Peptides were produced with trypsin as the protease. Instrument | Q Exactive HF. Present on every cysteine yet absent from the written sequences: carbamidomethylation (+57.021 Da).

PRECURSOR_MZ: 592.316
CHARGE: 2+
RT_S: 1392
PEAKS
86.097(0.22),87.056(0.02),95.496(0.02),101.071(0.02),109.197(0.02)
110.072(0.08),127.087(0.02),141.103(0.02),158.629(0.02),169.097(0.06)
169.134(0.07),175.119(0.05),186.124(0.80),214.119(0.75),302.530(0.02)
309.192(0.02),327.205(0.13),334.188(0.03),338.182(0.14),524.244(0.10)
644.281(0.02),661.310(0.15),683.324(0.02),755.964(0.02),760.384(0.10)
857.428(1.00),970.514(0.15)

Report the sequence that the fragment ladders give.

The precursor has m/z 592.316 and charge 2+, which gives a neutral mass of 1182.617 Da.

From a start of water plus a proton (19.018), the y ions read from the C-terminal end:
y1 175.119: +156.101 = R
y2 338.182: +163.063 = Y
y(n) 524.244: +186.062 = perhaps W, or A + D, or E + G (order unknown)
y(n) 661.310: +137.066 = H
y(n) 760.384: +99.074 = V
y(n) 857.428: +97.044 = P
y(n) 970.514: +113.086 = L/I
Last y -> MH+ (whole peptide): 213.11 = perhaps G + R, or N + V (order unknown)

b series, read from the N-terminus, beginning at a proton (1.007):
b2 214.119: +213.112 = perhaps G + R, or N + V (order unknown)
b3 327.205: +113.086 = L/I

The steps fix {213.112}LPVH{186.062}YR, where a mass stands for residues that they leave open. Each L may be isoleucine.

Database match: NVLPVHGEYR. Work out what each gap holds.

213.112: NV, 213.111 by calculation
186.062: GE, 186.064 by calculation
Its calculated mass is 1182.615 Da, and the precursor gives 1182.617.

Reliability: 99%
Identified fragments: 86.10: immonium L/I | 87.06: a1 | 110.07: immonium H | 175.12: y1 | 186.12: a2 | 214.12: b2 | 309.19: b3-18 | 327.21: b3 | 334.19: PVH internal | 338.18: y2 | 524.24: y4 | 644.28: y5-17 | 661.31: y5 | 760.38: y6 | 857.43: y7 | 970.51: y8